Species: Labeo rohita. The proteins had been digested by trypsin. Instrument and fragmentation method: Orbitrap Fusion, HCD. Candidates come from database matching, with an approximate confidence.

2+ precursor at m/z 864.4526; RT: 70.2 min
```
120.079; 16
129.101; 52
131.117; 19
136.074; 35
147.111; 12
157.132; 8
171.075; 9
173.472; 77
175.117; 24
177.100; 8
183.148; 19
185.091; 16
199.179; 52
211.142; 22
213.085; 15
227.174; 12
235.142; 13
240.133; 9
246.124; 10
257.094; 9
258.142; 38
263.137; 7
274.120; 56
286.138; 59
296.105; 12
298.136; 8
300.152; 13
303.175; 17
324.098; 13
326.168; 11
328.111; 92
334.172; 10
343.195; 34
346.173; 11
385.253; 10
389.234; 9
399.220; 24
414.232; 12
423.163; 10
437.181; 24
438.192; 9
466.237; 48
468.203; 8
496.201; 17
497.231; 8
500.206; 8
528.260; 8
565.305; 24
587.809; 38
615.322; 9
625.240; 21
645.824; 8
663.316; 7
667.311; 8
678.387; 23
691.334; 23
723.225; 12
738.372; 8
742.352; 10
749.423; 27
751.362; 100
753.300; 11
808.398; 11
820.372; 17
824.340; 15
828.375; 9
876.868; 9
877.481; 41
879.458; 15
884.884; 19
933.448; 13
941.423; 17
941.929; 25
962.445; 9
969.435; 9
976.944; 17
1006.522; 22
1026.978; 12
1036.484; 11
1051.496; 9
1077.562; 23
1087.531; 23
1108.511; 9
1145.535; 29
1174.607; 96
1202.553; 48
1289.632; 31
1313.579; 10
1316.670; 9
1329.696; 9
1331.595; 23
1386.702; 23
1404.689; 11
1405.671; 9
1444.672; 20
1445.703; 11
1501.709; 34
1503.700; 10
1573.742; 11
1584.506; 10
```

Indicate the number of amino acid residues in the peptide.
Residue count: 15.

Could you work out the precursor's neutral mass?
The value is 1726.891 Da, the product of (m/z − 1.00728) and 2.

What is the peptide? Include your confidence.
LIPDDPAEQALVYQR
Confidence: 99%

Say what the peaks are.
136.074: Y immonium
175.117: y1
199.179: a2
227.174: b2
298.136: PAE internal
303.175: y2
326.168: IPD internal
328.111: PDD internal
466.237: y3
496.201: PDDPA internal
497.231: PAEQA internal
565.305: y4
587.809: y10²⁺
625.240: PDDPAE internal
678.387: y5
742.352: y13-H2O²⁺
749.423: y6
751.362: y13²⁺
877.481: y7
962.445: b9-NH3
1006.522: y8
1077.562: y9
1174.607: y10
1289.632: y11
1501.709: y13

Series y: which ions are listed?
y1, y2, y3, y4, y5, y6, y7, y8, y9, y10, y11 and y13.

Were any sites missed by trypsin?
No, none.

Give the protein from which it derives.
Glutathione S-transferase A (H4Q32_006665, A0ABQ8LRI5), residues 88 to 102 (not unique: other genes encoding it, 3).